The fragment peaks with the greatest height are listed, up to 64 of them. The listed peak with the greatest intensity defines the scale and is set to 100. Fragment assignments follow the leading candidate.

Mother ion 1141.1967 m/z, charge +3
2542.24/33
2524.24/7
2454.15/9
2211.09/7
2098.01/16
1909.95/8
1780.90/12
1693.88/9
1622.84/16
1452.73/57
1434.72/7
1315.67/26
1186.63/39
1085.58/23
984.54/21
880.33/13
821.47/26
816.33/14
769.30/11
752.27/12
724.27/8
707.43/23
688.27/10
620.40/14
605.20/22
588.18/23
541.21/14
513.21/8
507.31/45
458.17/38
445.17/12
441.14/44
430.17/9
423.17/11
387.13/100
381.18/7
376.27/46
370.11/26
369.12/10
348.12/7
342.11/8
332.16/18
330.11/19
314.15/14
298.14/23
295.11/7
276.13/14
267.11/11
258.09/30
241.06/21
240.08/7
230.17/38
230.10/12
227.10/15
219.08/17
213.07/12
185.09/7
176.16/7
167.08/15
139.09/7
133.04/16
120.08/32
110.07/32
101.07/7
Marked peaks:
376.27,y1
507.31,y2
620.40,y3
707.43,y4
821.47,y5
984.54,y6
1085.58,y7
1186.63,y8
1315.67,y9
1452.73,y10
1622.84,y12
1693.88,y13
1780.90,y14
1909.95,y15
2098.01,y17
2211.09,y18
2542.24,y21
258.09,b2
387.13,b3
458.17,b4
605.20,b5
752.27,b6
880.33,b7
1434.72,y10-H2O
2524.24,y21-H2O
240.08,b2-H2O
369.12,b3-H2O
541.21,b5-CH4SO
688.27,b6-CH4SO
816.33,b7-CH4SO
133.04,a1
230.10,a2
430.17,a4
724.27,a6
167.08,int. PS-H2O
185.09,int. PS
219.08,int. AM(ox)
227.10,int. PE
267.11,int. HE
276.13,int. FQ
295.11,int. M(ox)F
298.14,int. PEA
314.15,int. PSF-H2O
330.11,int. EAM(ox)-H2O
332.16,int. PSF
348.12,int. EAM(ox)
423.17,int. M(ox)FQ
445.17,int. PEAM(ox)
101.07,imm Q
110.07,imm H
120.08,imm F
230.17,whole tag
Candidates, best first:
1. C(cam)PEAM(ox)FQPSFLGMESAGIHETTYNSIMK(tmt), confident
Modifications: carbamidomethylation on C1, oxidation on M5 and a TMT 6/10/11-plex tag on K28
Molecular formula: C146[13C]4H230N35[15N]O47S4
Calculated monoisotopic mass: 3420.5701 Da
Mass error: -0.5 ppm
Share of listed intensity explained: 85%
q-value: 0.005
Measured neutral mass: 3420.568 Da
Order taken from the database: C1-P2, P8-F10, G12-M13, G17-I18

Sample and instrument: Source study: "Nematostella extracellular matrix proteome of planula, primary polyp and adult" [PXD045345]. In terms of species, the sample is from Nematostella vectensis. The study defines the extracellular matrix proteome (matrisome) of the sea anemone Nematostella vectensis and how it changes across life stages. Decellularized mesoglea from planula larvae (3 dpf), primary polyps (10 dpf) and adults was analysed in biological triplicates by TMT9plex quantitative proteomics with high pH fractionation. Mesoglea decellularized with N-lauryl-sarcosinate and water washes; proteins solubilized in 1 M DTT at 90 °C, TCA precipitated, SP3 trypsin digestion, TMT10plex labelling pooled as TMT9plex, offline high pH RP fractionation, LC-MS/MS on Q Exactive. Experimental condition: material: decellularized mesoglea (extracellular matrix). The proteins had been digested by trypsin. The instrument used was Q Exactive.